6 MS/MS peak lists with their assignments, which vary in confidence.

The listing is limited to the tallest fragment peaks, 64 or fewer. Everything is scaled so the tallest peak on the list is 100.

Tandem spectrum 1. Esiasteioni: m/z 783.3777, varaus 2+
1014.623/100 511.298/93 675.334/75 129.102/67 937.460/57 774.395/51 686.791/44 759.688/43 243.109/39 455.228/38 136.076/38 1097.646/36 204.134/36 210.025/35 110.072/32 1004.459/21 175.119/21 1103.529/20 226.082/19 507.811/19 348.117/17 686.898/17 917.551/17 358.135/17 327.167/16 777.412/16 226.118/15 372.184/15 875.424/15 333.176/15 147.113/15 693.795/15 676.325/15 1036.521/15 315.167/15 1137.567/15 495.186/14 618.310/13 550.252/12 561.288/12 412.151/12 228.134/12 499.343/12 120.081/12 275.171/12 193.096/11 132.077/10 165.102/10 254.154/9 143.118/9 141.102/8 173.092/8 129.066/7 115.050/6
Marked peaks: 147.113 (y1 +K) | 333.176 (y2 +E[+57.0215]) | 561.288 (y4 +LD) | 618.310 (y5 +G) | 675.334 (y6 +G) | 774.395 (y7 +V) | 937.460 (y8 +Y) | 1036.521 (y9 +V) | 1137.567 (y10 +T) | 243.109 (b2 +NQ) | 358.135 (b3 +D) | 129.102 (y1-18) | 315.167 (y2-18) | 226.082 (b2-17) | 412.151 (b4-17) | 228.134 (internal GGL) | 136.076 (Imm-Y)
Candidates, best first:
1. NQDATVYVGGLDE[+57.0215]K (prob. 0.70)

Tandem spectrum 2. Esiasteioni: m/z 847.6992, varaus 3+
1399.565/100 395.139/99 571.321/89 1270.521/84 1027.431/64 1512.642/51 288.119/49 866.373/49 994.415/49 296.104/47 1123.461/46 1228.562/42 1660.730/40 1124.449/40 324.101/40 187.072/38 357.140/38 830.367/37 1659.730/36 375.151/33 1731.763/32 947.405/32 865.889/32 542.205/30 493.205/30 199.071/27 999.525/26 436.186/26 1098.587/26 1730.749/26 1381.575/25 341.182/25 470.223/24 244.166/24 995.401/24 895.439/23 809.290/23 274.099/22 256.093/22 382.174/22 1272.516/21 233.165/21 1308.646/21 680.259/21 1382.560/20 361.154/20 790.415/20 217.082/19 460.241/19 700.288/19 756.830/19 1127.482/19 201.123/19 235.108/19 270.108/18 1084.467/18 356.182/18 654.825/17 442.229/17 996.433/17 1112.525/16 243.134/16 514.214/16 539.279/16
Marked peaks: 436.186 (y3 +C[+57.0215]EK) | 680.259 (y5 +ED) | 809.290 (y6 +E) | 994.415 (y7 +K[+57.0215]) | 1123.461 (y8 +E) | 1270.521 (y9 +F) | 1399.565 (y10 +E) | 700.288 (y10^2) | 1512.642 (y11 +I) | 756.830 (y11^2) | 1659.730 (y12 +F) | 830.367 (y12^2) | 1730.749 (y13 +A) | 865.889 (y13^2) | 947.405 (y14^2 +Y) | 1027.431 (y15^2 +C[+57.0215]) | 1127.482 (y17^2 +SL) | 288.119 (b3 +TGE) | 375.151 (b4 +S) | 1381.575 (y10-18) | 1382.560 (y10-17) | 270.108 (b3-18) | 357.140 (b4-18) | 470.223 (b5-18) | 1124.449 (b18-18^2) | 187.072 (internal GE) | 199.071 (internal ES-18) | 201.123 (internal SL) | 217.082 (internal ES) | 235.108 (internal YA) | 243.134 (internal IE) | 296.104 (internal C[+57.0215]Y-28) | 324.101 (internal C[+57.0215]Y) | 361.154 (internal SLC[+57.0215]) | 382.174 (internal YAF) | 395.139 (internal C[+57.0215]YA) | 542.205 (internal C[+57.0215]YAF) | 1660.730 (y12 M+1) | 1731.763 (y13 M+1)
Candidates, best first:
1. TGESLC[+57.0215]YAFIEFEK[+57.0215]EEDC[+57.0215]EK (prob. 0.65)

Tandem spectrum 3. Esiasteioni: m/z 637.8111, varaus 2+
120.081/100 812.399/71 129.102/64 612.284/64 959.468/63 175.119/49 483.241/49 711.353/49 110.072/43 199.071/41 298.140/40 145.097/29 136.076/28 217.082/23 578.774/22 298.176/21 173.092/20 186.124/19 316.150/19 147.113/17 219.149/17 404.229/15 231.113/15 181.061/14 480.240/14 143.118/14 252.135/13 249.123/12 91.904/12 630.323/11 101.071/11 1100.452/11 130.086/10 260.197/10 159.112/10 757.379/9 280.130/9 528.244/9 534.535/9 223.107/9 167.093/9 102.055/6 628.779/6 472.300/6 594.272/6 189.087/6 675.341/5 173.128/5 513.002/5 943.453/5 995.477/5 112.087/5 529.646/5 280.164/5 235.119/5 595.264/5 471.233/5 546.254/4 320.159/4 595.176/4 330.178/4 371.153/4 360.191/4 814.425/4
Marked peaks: 175.119 (y1 +R) | 483.241 (y4 +GGH[+57.0215]) | 612.284 (y5 +E) | 711.353 (y6 +V) | 812.399 (y7 +T) | 959.468 (y8 +F) | 480.240 (y8^2) | 217.082 (b2 +ES) | 316.150 (b3 +V) | 594.272 (y5-18) | 595.264 (y5-17) | 471.233 (y8-18^2) | 199.071 (b2-18) | 298.140 (b3-18) | 546.254 (b5-18) | 102.055 (a1) | 189.087 (a2) | 231.113 (internal FT-18) | 249.123 (internal FT) | 110.072 (Imm-H) | 112.087 (Imm-R-17) | 120.081 (Imm-F)
Candidates, best first:
1. ESVFTVEGGH[+57.0215]R (prob. 0.70)

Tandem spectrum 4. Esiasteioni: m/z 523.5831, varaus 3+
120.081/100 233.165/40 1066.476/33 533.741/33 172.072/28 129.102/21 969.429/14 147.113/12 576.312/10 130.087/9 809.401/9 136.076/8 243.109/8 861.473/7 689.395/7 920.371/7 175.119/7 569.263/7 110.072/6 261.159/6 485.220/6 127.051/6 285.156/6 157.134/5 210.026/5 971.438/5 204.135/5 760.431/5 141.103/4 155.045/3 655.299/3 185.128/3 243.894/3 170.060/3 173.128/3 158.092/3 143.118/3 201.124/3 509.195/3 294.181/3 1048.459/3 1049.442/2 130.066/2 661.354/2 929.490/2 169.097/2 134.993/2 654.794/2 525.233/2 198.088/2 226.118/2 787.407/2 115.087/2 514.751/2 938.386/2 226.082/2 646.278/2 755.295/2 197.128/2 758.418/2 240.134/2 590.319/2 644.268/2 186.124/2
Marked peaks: 147.113 (y1 +K) | 294.181 (y2 +F) | 809.401 (y6) | 969.429 (y7 +C[+57.0215]) | 485.220 (y7^2) | 1066.476 (y8 +P) | 533.741 (y8^2) | 569.263 (y9^2 +A) | 654.794 (y11^2 +GN) | 261.159 (b2 +FL) | 129.102 (y1-18) | 130.087 (y1-17) | 1048.459 (y8-18) | 1049.442 (y8-17) | 525.233 (y8-17^2) | 646.278 (y11-17^2) | 233.165 (a2) | 141.103 (internal AP-28) | 169.097 (internal AP) | 172.072 (internal GN) | 243.109 (internal GNA) | 285.156 (internal LGN) | 509.195 (internal PC[+57.0215]GH[+57.0215]) | 110.072 (Imm-H) | 120.081 (Imm-F) | 136.076 (Imm-Y) | 655.299 (y11^2 M+1)
Candidates, best first:
1. FLGNAPC[+57.0215]GH[+57.0215]YTFK (prob. 0.70)

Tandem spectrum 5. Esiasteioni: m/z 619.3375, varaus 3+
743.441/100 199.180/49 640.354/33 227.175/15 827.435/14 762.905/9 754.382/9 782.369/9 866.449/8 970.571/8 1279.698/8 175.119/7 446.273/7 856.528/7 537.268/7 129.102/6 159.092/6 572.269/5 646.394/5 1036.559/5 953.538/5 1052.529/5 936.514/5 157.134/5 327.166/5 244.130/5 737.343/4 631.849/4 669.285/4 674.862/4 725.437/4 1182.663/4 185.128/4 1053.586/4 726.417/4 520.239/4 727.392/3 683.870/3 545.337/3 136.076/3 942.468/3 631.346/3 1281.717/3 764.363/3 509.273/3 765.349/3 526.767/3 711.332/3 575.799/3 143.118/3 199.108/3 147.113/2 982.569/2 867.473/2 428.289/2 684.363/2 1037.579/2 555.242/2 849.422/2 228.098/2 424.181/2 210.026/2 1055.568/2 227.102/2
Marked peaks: 175.119 (y1 +R) | 446.273 (y4 +SAL) | 545.337 (y5 +V) | 646.394 (y6 +T) | 743.441 (y7 +P) | 856.528 (y8 +L) | 970.571 (y9 +N) | 227.175 (b2 +II) | 725.437 (y7-18) | 726.417 (y7-17) | 953.538 (y9-17) | 199.180 (a2) | 157.134 (internal IA-28) | 185.128 (internal IA) | 199.108 (internal PT)
Candidates, best first:
1. IIASSPE[+57.0215]MNLPTVSALR (prob. 0.15)
2. IIASSPEM[+57.0215]NLPTVSALR (prob. 0.10)

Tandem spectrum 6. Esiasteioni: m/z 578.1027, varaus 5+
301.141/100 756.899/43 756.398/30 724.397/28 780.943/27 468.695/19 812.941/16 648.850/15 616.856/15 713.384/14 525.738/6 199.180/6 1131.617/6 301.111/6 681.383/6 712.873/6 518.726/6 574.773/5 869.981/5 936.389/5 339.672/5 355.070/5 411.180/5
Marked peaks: 648.850 (y11^2) | 712.873 (y12^2 +Q) | 756.398 (y13^2 +S) | 812.941 (y14^2 +L) | 411.180 (b6^2) | 936.389 (b7 +D) | 468.695 (b7^2) | 574.773 (b9^2 +VL) | 616.856 (y11-64^2) | 724.397 (y13-64^2) | 780.943 (y14-64^2) | 756.899 (y13^2 M+1)
Candidates, best first:
1. HKYNYDDVLLLSQFIRPHGGM[+15.9949]LPR picked at isotope +1 (prob. 0.65)
2. HKYNYDDVLLLSQ[+0.9840]FIRPHGGM[+15.9949]LPR (prob. 0.15)

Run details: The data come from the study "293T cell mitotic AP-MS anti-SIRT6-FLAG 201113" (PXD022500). Species of origin: Homo sapiens. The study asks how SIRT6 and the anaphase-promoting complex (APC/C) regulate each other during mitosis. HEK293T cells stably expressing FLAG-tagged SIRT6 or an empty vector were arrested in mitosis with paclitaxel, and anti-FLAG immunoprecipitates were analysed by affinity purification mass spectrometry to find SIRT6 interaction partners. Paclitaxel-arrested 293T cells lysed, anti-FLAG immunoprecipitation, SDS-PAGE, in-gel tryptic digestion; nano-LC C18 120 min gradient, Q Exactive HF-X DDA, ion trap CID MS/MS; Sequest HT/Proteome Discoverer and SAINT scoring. Recorded for this sample: strain: HEK293T; material: cells; treatment: paclitaxel (mitotic arrest); time: mitosis; medium: DMEM with 10% fetal bovine serum; extract: anti-FLAG immunoprecipitation, in-gel digest. Protease used: trypsin. For these spectra the fragmentation method was HCD.